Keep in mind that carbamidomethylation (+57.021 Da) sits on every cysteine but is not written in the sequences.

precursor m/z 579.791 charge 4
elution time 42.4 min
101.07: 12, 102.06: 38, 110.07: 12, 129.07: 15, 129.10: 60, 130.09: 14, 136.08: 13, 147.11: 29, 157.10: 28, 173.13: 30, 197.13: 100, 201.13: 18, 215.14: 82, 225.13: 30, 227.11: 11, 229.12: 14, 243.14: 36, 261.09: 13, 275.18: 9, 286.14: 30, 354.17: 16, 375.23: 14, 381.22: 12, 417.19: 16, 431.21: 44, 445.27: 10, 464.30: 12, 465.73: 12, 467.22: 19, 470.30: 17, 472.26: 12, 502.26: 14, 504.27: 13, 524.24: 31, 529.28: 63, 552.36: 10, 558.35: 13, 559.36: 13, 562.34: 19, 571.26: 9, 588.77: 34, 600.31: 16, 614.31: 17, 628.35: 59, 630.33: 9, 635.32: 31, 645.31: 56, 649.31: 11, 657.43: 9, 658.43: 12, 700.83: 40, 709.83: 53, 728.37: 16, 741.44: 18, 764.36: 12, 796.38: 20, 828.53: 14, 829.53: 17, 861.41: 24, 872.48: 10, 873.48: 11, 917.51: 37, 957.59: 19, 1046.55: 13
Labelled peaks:
- y1 +K, 147.11
- y3 +VE, 375.23
- y4 +E, 504.27
- y5 +M, 635.32
- y6 +E, 764.36
- y7 +P, 861.41
- y7^2, 431.21
- y11^2, 630.33
- b2 +VP, 197.13
- b11^2, 614.31
- b13^2 +ID, 728.37
- y1-H2O, 129.10
- y1-NH3, 130.09
- E immonium, 102.06
- H immonium, 110.07
- Y immonium, 136.08
Assignment: VPHEDTSKYGIIDPEMEVEK, good, 90%
Formula: C101H158N24O36S; Theoretical neutral mass: 2315.0991 Da; Share of listed intensity explained: 29%; Backbone bonds with an ion: 9 of 19; Neutral mass: 2315.135 Da
Looks chimeric with: GVEMIVGPEAR/2 at m/z 579.31, with b2 157.10, b3 286.14, b4 417.19, y4 472.26, y5 529.28, y6 628.35, y7 741.44, y8 872.48

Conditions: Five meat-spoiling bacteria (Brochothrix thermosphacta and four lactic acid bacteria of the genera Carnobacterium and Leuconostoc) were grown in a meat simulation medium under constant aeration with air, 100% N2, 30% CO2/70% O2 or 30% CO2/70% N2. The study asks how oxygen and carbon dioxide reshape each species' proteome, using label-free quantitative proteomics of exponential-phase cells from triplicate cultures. Sample conditions: material: bacterial cells; medium: meat simulation medium; time: exponential growth phase. The proteins had been digested by trypsin. Which instrument and fragmentation? Q Exactive HF-X and HCD.